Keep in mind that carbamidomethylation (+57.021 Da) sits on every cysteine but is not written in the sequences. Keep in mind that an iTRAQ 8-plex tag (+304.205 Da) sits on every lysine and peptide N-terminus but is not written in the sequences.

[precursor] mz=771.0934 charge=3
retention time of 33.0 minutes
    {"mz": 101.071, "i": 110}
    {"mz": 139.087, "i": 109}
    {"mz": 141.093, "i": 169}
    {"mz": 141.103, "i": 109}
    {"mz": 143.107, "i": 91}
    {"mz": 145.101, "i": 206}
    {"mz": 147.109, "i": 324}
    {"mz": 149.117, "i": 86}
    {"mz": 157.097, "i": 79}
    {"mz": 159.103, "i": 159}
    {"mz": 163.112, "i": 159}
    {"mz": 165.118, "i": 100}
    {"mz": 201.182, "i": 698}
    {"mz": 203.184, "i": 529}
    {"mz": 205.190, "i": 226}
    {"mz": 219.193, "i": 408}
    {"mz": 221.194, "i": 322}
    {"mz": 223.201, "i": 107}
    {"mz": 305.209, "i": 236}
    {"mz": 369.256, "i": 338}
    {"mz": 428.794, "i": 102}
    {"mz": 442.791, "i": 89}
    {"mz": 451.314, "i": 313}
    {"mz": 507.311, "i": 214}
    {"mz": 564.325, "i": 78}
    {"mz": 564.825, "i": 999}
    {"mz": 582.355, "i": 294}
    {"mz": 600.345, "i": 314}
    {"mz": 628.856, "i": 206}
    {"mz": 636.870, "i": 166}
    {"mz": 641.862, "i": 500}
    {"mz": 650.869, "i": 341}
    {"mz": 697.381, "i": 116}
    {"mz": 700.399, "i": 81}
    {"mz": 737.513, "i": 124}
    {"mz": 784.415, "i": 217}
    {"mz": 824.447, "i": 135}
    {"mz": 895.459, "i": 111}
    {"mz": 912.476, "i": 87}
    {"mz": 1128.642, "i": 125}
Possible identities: {"KFEDATVQSDMK": "99%"}
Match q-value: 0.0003; Neutral mass: 2310.258 Da
Interpreted peaks:
    {"mz": 101.071, "i": 110} imm Q
    {"mz": 139.087, "i": 109} ?
    {"mz": 141.093, "i": 169} ?
    {"mz": 141.103, "i": 109} ?
    {"mz": 143.107, "i": 91} ?
    {"mz": 145.101, "i": 206} ?
    {"mz": 147.109, "i": 324} ?
    {"mz": 149.117, "i": 86} ?
    {"mz": 157.097, "i": 79} ?
    {"mz": 159.103, "i": 159} ?
    {"mz": 163.112, "i": 159} ?
    {"mz": 165.118, "i": 100} ?
    {"mz": 201.182, "i": 698} ?
    {"mz": 203.184, "i": 529} ?
    {"mz": 205.190, "i": 226} ?
    {"mz": 219.193, "i": 408} ?
    {"mz": 221.194, "i": 322} ?
    {"mz": 223.201, "i": 107} ?
    {"mz": 305.209, "i": 236} whole tag
    {"mz": 369.256, "i": 338} b1²⁺
    {"mz": 428.794, "i": 102} ?
    {"mz": 442.791, "i": 89} b2²⁺
    {"mz": 451.314, "i": 313} y1
    {"mz": 507.311, "i": 214} b3²⁺
    {"mz": 564.325, "i": 78} ?
    {"mz": 564.825, "i": 999} b4²⁺
    {"mz": 582.355, "i": 294} y2
    {"mz": 600.345, "i": 314} b5²⁺
    {"mz": 628.856, "i": 206} ?
    {"mz": 636.870, "i": 166} ?
    {"mz": 641.862, "i": 500} b6-H2O²⁺
    {"mz": 650.869, "i": 341} b6²⁺
    {"mz": 697.381, "i": 116} y3
    {"mz": 700.399, "i": 81} b7²⁺
    {"mz": 737.513, "i": 124} b1
    {"mz": 784.415, "i": 217} y4
    {"mz": 824.447, "i": 135} ?
    {"mz": 895.459, "i": 111} y5-NH3
    {"mz": 912.476, "i": 87} y5
    {"mz": 1128.642, "i": 125} b4

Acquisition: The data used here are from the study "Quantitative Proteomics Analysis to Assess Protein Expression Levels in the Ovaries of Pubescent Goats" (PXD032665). The sample originates from Capra hircus. The protein sample was treated with trypsin for digestion. What were the spectra measured on? Q Exactive HF.